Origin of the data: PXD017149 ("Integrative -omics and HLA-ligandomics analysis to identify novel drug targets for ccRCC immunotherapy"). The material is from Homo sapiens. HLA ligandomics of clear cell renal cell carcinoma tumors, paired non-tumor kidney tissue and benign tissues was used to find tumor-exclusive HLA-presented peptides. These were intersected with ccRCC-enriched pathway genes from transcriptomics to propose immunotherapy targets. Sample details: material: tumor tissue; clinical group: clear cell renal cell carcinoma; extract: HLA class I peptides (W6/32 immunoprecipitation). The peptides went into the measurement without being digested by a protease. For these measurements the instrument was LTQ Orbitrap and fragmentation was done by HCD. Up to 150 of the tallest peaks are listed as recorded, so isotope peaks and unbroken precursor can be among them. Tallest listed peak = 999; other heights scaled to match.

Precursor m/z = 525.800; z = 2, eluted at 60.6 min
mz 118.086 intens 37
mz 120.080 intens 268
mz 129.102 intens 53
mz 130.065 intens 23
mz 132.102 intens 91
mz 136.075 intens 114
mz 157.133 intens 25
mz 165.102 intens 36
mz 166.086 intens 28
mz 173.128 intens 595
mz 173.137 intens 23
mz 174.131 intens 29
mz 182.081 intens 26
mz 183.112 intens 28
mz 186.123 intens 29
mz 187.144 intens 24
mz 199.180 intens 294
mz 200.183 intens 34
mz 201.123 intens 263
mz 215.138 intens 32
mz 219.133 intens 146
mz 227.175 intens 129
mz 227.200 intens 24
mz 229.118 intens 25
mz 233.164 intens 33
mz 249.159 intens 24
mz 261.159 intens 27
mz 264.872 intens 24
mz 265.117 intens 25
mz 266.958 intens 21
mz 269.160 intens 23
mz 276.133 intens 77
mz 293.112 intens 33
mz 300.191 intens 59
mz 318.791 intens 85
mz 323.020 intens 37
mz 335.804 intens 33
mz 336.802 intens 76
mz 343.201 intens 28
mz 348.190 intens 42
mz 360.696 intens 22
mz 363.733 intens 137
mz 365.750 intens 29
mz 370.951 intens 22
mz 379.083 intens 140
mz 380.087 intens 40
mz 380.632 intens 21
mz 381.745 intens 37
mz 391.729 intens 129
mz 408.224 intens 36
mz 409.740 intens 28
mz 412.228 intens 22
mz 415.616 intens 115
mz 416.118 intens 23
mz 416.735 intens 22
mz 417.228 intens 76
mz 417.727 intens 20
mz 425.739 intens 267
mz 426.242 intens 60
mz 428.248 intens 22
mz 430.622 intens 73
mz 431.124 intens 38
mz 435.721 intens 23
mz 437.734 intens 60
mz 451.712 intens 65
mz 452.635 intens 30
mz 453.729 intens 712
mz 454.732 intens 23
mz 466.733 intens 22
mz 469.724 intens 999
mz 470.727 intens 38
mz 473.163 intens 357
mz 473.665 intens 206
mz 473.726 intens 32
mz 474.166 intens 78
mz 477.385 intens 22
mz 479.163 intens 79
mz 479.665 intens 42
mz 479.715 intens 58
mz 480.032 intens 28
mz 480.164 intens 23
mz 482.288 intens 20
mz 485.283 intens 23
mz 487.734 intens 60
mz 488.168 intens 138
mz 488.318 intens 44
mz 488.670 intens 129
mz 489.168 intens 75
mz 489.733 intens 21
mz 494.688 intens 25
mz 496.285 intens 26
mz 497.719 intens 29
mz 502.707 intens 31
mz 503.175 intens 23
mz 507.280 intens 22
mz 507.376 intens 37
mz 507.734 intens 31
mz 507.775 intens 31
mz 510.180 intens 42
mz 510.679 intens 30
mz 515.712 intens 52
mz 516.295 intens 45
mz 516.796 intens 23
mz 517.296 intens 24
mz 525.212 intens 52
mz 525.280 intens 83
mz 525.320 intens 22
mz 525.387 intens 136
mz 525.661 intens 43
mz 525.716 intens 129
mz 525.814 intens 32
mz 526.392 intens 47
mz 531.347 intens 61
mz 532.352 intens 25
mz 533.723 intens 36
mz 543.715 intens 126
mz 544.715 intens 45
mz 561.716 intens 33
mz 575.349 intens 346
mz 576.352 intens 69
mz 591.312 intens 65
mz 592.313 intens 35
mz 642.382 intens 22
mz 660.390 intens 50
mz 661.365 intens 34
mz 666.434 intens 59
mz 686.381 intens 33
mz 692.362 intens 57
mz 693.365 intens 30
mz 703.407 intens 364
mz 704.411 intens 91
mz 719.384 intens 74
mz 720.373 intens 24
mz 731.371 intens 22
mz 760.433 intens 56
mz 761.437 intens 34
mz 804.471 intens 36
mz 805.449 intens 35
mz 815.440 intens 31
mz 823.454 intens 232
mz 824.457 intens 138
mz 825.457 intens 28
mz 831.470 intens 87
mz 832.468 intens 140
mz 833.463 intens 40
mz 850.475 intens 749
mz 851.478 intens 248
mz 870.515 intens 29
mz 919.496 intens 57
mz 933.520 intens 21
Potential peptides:
1) SLFQSRISL (99%)
Calculated monoisotopic mass: 1049.5869 Da; Intensity explained: 34%; Bonds covered: 8 of 8; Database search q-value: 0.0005; From protein: F-BAR and double SH3 domains protein 2 (FCHSD2, O94868); Residues: 178-186; Protein's organism: Homo sapiens
Fragment matches: y1 (132.102); y2 (219.133); y4 (488.318); y5 (575.349); y6 (703.407); y7 (850.475); y7(2+) (425.739); y8(2+) (482.288); b2 (201.123); b3 (348.190); b6 (719.384); b7 (832.468); b7(2+) (416.735); b8 (919.496); y6-NH3 (686.381); y6-H2O(2+) (343.201); y7-NH3(2+) (417.228); b2-H2O (183.112); b7-NH3 (815.440); b7-NH3(2+) (408.224); a2 (173.128); a7 (804.471); QSRI internal (485.283); imm(F) (120.080); a2 iso1 (174.131); y7-NH3(2+) iso1 (417.727); y7(2+) iso1 (426.242); y5 iso1 (576.352); y6 iso1 (704.411); y7 iso1 (851.478)